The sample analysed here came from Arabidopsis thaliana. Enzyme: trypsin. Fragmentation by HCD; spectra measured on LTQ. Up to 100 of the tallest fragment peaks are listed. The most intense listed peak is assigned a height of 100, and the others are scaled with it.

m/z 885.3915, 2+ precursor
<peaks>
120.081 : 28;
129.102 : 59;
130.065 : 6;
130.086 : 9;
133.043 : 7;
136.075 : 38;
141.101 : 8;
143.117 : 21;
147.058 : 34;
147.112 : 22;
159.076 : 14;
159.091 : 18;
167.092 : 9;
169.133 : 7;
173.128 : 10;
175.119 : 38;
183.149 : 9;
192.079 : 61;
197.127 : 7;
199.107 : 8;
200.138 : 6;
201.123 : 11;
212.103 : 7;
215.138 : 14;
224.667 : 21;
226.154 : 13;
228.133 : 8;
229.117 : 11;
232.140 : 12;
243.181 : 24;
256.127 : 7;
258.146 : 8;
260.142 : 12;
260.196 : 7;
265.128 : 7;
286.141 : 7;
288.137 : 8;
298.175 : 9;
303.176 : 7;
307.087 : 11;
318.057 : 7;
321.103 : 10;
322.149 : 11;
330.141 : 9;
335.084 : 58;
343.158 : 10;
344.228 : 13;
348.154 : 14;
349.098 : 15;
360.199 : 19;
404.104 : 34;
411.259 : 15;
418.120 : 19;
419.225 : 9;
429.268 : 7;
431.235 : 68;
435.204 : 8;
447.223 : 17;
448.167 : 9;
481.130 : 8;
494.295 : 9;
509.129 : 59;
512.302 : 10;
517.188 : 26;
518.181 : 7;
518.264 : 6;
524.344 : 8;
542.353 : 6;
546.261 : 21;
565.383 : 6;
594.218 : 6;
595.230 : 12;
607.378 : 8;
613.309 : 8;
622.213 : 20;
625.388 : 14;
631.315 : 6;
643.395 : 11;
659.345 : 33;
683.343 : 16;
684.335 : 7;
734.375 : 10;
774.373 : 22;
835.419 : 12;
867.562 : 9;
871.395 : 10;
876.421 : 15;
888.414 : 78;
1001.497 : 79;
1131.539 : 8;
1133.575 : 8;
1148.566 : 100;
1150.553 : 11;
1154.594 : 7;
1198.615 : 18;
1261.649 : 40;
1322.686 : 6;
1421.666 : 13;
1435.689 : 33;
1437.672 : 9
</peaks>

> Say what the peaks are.
175.119 y1+ | 232.140 y2+ | 303.176 y3+ | 360.199 y4+ | 431.235 y5+ | 546.261 y6+ | 659.345 y7+ | 774.373 y8+ | 888.414 y9+ | 1001.497 y10+ | 1148.566 y11+ | 1261.649 y12+ | 349.098 b2+ | 509.129 b3+ | 622.213 b4+ | 871.395 y9-NH3+ | 1131.539 y11-NH3+ | 321.103 a2+ | 481.130 a3+ | 594.218 a4+ | 343.158 internal IND | 120.081 imm. F | 133.043 imm. C(cam)

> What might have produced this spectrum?
[Carbamidomethyl]-MC[Carbamidomethyl]C[Carbamidomethyl]LFINDLDAGAGR [85%]